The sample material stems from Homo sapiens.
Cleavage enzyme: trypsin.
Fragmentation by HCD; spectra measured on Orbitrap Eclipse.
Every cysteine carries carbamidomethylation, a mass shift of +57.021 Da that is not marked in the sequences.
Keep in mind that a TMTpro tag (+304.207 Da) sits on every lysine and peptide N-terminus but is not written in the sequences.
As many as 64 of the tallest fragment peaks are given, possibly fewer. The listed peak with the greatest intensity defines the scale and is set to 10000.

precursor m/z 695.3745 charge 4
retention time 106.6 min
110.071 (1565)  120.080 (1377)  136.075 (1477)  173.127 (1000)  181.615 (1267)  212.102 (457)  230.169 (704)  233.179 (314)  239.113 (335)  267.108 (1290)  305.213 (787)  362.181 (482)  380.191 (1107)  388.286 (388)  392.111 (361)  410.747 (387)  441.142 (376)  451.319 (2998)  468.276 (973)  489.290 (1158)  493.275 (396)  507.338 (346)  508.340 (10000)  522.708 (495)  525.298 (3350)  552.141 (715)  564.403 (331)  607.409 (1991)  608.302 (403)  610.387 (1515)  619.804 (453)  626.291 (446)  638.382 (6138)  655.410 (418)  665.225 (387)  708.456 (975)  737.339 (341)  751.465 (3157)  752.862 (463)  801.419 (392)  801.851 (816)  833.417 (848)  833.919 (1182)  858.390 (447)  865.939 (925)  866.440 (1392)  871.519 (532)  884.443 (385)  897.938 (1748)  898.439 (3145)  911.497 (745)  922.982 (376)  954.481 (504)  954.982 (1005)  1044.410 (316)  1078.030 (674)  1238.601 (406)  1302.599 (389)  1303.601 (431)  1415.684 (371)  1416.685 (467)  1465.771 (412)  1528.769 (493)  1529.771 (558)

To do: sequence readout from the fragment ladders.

Precursor: m/z 695.3745; charge: 4+; neutral mass: 2777.469 Da.

y series from the C-terminal end, starting value H2O + H+ (19.018):
y1 451.319: +432.301 = K(+304.21)
y2 508.340: +57.021 = G
y3 607.409: +99.069 = V
y4 708.456: +101.047 = T
y5 871.519: +163.063 = Y
End of the y ladder to MH+: 1906.96 = a gap that this step does not resolve

b series from the N-terminal end, starting value H+ (1.007):
b1 468.276: +467.269 = Y with the terminal +304.21
b2 525.298: +57.022 = G
b3 638.382: +113.084 = L/I
b4 751.465: +113.083 = L/I
b5 911.497: +160.032 = C(+57.02)
b ion 1302.599: +391.102 = a gap that this step does not resolve
b ion 1415.684: +113.085 = L/I
b ion 1528.769: +113.085 = L/I

Across the two ladders, b 1528.769 to the complement of y 871.519: 379.20 = a gap that this step does not resolve

Combined: YGLLC[391.102 Da]LL[379.20 Da]YTVGK. These steps give only the mass of each gap. I and L are not distinguished.

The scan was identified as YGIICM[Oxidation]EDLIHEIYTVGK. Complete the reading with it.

Gap 391.102 -> M[Oxidation]ED (391.105)
Gap 379.20 -> HEI (379.186)
Peptide mass: 2777.463 Da (calculated).

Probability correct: 99%
Annotated peaks: 451.319 [y1], 508.340 [y2], 607.409 [y3], 708.456 [y4], 871.519 [y5], 468.276 [b1], 525.298 [b2], 638.382 [b3], 751.465 [b4], 911.497 [b5], 1302.599 [b8], 1415.684 [b9], 1528.769 [b10], 833.417 [b11^2+], 897.938 [b12^2+], 954.481 [b13^2+], 1238.601 [b8-CH4SO], 610.387 [a3], 239.113 [int HE-CO], 267.108 [int HE], 362.181 [int IHE-H2O], 380.191 [int IHE], 392.111 [int M[Oxidation]ED], 493.275 [int LIHE], 552.141 [int CM[Oxidation]ED], 110.071 [immonium H], 136.075 [immonium Y], 305.213 [tag ion], 833.919 [b11^2+ 13C], 898.439 [b12^2+ 13C], 954.982 [b13^2+ 13C], 1303.601 [b8 13C], 1416.685 [b9 13C], 1529.771 [b10 13C]